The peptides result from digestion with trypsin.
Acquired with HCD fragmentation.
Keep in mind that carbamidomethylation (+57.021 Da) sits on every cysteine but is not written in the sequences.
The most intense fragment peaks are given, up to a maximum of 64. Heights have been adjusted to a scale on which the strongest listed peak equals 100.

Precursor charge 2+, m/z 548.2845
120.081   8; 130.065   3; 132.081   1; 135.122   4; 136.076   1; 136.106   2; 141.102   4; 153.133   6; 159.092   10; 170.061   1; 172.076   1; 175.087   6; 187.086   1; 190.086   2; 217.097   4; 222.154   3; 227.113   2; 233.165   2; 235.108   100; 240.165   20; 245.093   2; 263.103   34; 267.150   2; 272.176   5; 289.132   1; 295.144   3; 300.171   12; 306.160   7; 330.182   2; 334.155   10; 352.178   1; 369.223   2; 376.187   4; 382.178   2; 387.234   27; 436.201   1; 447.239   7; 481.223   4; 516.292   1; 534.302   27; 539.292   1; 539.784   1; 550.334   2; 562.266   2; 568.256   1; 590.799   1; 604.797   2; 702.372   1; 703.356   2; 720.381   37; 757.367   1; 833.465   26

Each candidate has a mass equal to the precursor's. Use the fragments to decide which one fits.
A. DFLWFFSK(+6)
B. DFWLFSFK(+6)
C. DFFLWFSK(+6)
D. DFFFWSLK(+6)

DFLWFFSK(+6), labeled A. Matches among the b and y ions: 9 for A, 6 for B, 5 for C and 3 for D.

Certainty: very high
Peak assignments: imm. F 120.08; y1-H2O 135.12; y1-NH3 136.11; y1 153.13; imm. W 159.09; y2-H2O 222.15; a2 235.11; y2 240.17; b2-H2O 245.09; b2 263.10; internal-FF-CO 267.15; internal-LW-CO 272.18; internal-FF 295.14; internal-LW 300.17; internal-WF-CO 306.16; internal-WF 334.16; y5-NH3^2 352.18; y3-H2O 369.22; b3 376.19; internal-FFS 382.18; y3 387.23; internal-FLW 447.24; internal-WFF 481.22; y4-H2O 516.29; y4 534.30; b4 562.27; internal-WFFS 568.26; y5-H2O 702.37; y5-NH3 703.36; y5 720.38; y6 833.47